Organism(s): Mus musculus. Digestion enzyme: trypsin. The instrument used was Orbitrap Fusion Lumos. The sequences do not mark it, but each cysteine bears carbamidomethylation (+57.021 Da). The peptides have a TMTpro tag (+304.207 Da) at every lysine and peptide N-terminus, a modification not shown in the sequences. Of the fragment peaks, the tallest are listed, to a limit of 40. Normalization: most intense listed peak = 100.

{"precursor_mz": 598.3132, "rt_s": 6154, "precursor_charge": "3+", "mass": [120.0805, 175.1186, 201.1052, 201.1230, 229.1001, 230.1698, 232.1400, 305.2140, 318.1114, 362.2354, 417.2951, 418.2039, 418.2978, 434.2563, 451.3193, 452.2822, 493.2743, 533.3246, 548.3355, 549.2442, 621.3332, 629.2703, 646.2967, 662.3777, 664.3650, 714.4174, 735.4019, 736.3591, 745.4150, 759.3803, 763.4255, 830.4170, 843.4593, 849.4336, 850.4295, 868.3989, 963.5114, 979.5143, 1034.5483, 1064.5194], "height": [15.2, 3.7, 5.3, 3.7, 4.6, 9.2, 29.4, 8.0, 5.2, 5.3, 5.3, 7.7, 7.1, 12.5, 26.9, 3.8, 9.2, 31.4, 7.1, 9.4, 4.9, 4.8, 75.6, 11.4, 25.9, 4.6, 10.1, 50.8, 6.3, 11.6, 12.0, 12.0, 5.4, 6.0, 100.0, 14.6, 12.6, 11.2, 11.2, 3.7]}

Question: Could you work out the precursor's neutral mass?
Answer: 1791.918 Da, calculated as (m/z − 1.00728) × 3.

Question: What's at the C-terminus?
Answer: Arginine, i.e. R.

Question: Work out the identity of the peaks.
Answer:
ion	m/z
y1 +R	175.12
y2 +G	232.14
y4 +AD	418.20
y5 +M	549.24
y6 +P	646.30
y7 +L	759.38
y8 +A	830.42
b1 +E	434.26
b2 +V	533.32
b3 +M	664.37
b4 +A	735.40
b5 +D	850.43
b6 +L	963.51
b7 +A	1034.55
y6-17	629.27
PM-28 internal	201.11
PM internal	229.10
MAD internal	318.11
cleaved tag	305.21

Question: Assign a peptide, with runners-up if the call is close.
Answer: EVMADLALPMADGR, probability 0.99